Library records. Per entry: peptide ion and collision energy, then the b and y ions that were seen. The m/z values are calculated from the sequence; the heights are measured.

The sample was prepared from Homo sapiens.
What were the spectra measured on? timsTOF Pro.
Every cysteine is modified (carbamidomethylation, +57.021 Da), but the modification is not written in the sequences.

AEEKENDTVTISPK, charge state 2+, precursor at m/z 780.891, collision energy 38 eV
    m/z 244.166 (0.81) <y2>
    m/z 330.130 (0.49) <b3>
    m/z 331.198 (1.00) <y3>
    m/z 444.282 (0.28) <y4>
    m/z 458.225 (0.27) <b4>
    m/z 545.329 (0.91) <y5>
    m/z 587.267 (0.70) <b5>
    m/z 644.398 (0.52) <y6>
    m/z 701.310 (0.38) <b6>
    m/z 745.445 (0.91) <y7>
    m/z 816.337 (0.28) <b7>
    m/z 860.472 (0.27) <y8>
    m/z 917.385 (0.38) <b8>
    m/z 974.515 (0.47) <y9>
    m/z 1016.453 (0.43) <b9>
    m/z 1103.558 (0.71) <y10>
    m/z 1117.501 (0.46) <b10>
    m/z 1230.585 (0.38) <b11>
    m/z 1231.653 (0.17) <y11>
    m/z 1317.617 (0.31) <b12>
    m/z 1360.695 (0.08) <y12>

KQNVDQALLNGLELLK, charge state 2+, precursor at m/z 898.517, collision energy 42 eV
    m/z 260.197 (0.74) <y2>
    m/z 373.281 (1.00) <y3>
    m/z 470.272 (0.64) <b4>
    m/z 502.324 (0.27) <y4>
    m/z 585.299 (0.68) <b5>
    m/z 615.408 (0.45) <y5>
    m/z 672.429 (0.51) <y6>
    m/z 713.358 (0.70) <b6>
    m/z 784.395 (0.15) <b7>
    m/z 786.472 (0.61) <y7>
    m/z 897.479 (0.74) <b8>
    m/z 899.556 (0.12) <y8>
    m/z 1010.563 (0.15) <b9>
    m/z 1012.640 (0.45) <y9>
    m/z 1083.677 (0.26) <y10>
    m/z 1211.736 (0.40) <y11>

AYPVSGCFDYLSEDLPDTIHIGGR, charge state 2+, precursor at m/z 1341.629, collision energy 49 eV
    m/z 539.305 (0.20) <y5>
    m/z 753.437 (1.00) <y7>
    m/z 965.516 (0.27) <y9>
    m/z 1078.600 (0.67) <y10>
    m/z 1160.472 (0.43) <b10>

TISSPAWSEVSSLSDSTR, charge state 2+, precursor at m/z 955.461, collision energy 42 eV
    m/z 363.199 (0.48) <y3>
    m/z 478.226 (0.30) <y4>
    m/z 557.293 (0.39) <b6>
    m/z 565.258 (0.30) <y5>
    m/z 678.342 (0.58) <y6>
    m/z 743.372 (0.37) <b7>
    m/z 765.374 (0.47) <y7>
    m/z 830.404 (0.20) <b8>
    m/z 852.406 (1.00) <y8>
    m/z 951.474 (0.54) <y9>
    m/z 1080.517 (0.12) <y10>
    m/z 1167.549 (0.45) <y11>
    m/z 1521.718 (0.23) <y14>

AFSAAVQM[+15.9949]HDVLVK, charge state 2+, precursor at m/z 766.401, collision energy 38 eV
    m/z 219.113 (0.62) <b2>
    m/z 246.181 (0.49) <y2>
    m/z 306.145 (0.48) <b3>
    m/z 359.265 (1.00) <y3>
    m/z 377.182 (0.99) <b4>
    m/z 448.219 (0.76) <b5>
    m/z 458.334 (0.56) <y4>
    m/z 547.287 (0.11) <b6>
    m/z 573.361 (0.23) <y5>
    m/z 675.346 (0.09) <b7>
    m/z 710.420 (0.43) <y6>
    m/z 822.381 (0.10) <b8>
    m/z 857.455 (0.40) <y7>
    m/z 959.440 (0.19) <b9>
    m/z 985.514 (0.40) <y8>
    m/z 1084.582 (0.36) <y9>
    m/z 1155.619 (0.37) <y10>
    m/z 1173.536 (0.30) <b11>
    m/z 1313.688 (0.41) <y12>
    m/z 1385.688 (0.39) <b13>

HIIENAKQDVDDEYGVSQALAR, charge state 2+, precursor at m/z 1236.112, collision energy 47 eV
    m/z 246.156 (0.96) <y2>
    m/z 493.277 (0.95) <b4>
    m/z 607.320 (0.53) <b5>
    m/z 678.357 (0.54) <b6>
    m/z 801.458 (1.00) <y8>
    m/z 806.452 (0.49) <b7>
    m/z 1148.606 (0.93) <b10>
    m/z 1263.633 (0.21) <b11>
    m/z 1537.713 (0.68) <y14>

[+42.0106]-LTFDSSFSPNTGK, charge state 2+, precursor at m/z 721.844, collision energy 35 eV
    m/z 257.150 (0.23) <b2>
    m/z 305.182 (0.21) <y3>
    m/z 516.278 (0.82) <y5>
    m/z 519.245 (0.55) <b4>
    m/z 603.310 (1.00) <y6>
    m/z 606.277 (0.60) <b5>
    m/z 750.378 (0.66) <y7>
    m/z 837.410 (0.63) <y8>
    m/z 924.442 (0.53) <y9>
    m/z 1039.469 (0.58) <y10>
    m/z 1138.505 (0.27) <b10>
    m/z 1186.537 (0.73) <y11>
    m/z 1287.585 (0.10) <y12>

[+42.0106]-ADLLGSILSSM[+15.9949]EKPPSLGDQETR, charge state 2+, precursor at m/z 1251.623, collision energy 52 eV
    m/z 342.166 (0.89) <b3>
    m/z 455.250 (1.00) <b4>
    m/z 512.271 (0.18) <b5>
    m/z 533.268 (0.72) <y4>
    m/z 599.304 (0.61) <b6>
    m/z 705.316 (0.68) <y6>
    m/z 712.388 (0.93) <b7>
    m/z 818.400 (0.85) <y7>
    m/z 905.432 (0.63) <y8>
    m/z 1099.538 (0.61) <y10>